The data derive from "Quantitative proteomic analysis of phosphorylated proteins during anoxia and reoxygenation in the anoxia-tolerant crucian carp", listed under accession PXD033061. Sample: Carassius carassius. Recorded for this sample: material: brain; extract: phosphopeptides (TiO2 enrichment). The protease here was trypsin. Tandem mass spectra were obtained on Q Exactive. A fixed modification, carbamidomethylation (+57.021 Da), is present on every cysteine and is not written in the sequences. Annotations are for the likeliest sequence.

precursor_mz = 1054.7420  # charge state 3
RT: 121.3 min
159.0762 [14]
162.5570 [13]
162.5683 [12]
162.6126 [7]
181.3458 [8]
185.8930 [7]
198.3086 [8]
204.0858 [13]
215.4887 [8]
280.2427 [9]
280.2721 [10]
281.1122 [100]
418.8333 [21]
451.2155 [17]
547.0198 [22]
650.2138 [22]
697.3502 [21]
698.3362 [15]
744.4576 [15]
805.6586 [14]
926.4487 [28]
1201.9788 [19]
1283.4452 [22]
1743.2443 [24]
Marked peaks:
ion	m/z
y2+	281.1122
b10+	926.4487
y21++	1283.4452
y4+	451.2155
b2+	159.0762
Suggested sequence: SAAPAAKEEAPKEES(+79.97)EES(+79.97)DEDM(+15.99)GFGLFD
Assignment confidence: 0.60
Neutral mass: 3161.204 Da